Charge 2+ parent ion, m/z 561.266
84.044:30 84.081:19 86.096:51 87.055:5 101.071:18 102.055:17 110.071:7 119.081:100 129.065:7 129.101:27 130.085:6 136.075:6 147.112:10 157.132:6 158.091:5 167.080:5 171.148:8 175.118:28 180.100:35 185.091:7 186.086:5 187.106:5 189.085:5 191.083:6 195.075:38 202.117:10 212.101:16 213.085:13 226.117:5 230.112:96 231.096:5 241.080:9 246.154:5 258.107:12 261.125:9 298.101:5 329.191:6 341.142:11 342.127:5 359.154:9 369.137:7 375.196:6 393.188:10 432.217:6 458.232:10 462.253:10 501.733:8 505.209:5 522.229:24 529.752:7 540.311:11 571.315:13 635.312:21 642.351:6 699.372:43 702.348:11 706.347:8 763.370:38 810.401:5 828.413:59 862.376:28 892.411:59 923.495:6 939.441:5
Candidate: TQEGALEM(ox)AR (firm)
PTMs: oxidation on M8
Chemical formula: C44H76N14O18S
Bond coverage: 8 of 9
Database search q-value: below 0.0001
Source protein: Myg1 exonuclease (MYG1, A0A671Y9K1)
Residues: 375-384
Stretches of unproven order: T1-Q2
Peak assignments: E-H2O immonium (84.044) | L/I immonium (86.096) | Q immonium (101.071) | E immonium (102.055) | y1-NH3+ (158.091) | y1+ (175.118) | a2+ (202.117) | b2-H2O+ (212.101) | b2-NH3+ (213.085) | b2+ (230.112) | y2+ (246.154) | int. EGA (258.107) | y3-CH4SO+ (329.191) | b3-H2O+ (341.142) | b3-NH3+ (342.127) | b3+ (359.154) | y3+ (393.188) | y4-CH4SO+ (458.232) | y9-H2O++ (501.733) | y4+ (522.229) | y5-CH4SO+ (571.315) | y5+ (635.312) | y6-CH4SO+ (642.351) | y7-CH4SO+ (699.372) | y6+ (706.347) | y7+ (763.370) | y8-CH4SO+ (828.413) | y8+ (892.411)

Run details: Species of origin: Sparus aurata. Experimental condition: material: skin mucus; treatment: repeated net-handling. The proteins were cleaved with trypsin. MS/MS acquired on Q Exactive.